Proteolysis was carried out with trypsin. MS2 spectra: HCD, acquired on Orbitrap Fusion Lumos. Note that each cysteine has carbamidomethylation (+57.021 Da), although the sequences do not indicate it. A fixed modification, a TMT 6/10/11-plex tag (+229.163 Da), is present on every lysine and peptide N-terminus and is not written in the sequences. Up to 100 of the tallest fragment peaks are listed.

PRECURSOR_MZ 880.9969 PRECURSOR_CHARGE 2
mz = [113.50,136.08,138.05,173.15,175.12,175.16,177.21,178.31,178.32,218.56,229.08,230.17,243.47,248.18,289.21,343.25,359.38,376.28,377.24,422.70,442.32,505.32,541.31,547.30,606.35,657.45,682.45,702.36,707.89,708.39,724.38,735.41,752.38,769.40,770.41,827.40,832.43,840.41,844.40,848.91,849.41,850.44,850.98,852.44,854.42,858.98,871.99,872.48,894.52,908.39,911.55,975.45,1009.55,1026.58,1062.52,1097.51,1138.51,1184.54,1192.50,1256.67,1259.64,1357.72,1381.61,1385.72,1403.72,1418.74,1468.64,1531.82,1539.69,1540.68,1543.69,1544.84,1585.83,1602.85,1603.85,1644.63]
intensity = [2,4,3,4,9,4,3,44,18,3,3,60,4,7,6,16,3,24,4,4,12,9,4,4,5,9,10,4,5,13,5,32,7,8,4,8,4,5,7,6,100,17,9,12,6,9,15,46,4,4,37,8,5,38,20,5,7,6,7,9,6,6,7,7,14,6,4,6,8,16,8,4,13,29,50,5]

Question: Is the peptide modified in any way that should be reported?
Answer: No reportable modification.

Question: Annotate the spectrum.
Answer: 376.28 y1 +K | 505.32 y2 +E | 735.41 y4 +TE | 850.44 y5 +D | 1062.52 y7 +PD | 1418.74 y10 +VTR | 343.25 b1 +L | 442.32 b2 +V | 911.55 b6 | 1026.58 b7 +D | 1256.67 b9 +TE | 1385.72 b10 +E | 832.43 y5-18 | 682.45 b4-17 | 894.52 b6-17 | 1009.55 b7-17 | 1357.72 a10 | 871.99 parent-18^2 | 872.48 parent-17^2 | 230.17 whole tag

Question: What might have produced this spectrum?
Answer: LVTRPDDTEEK, probability 99%

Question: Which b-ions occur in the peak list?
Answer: b1, b2, b6, b7, b9 and b10.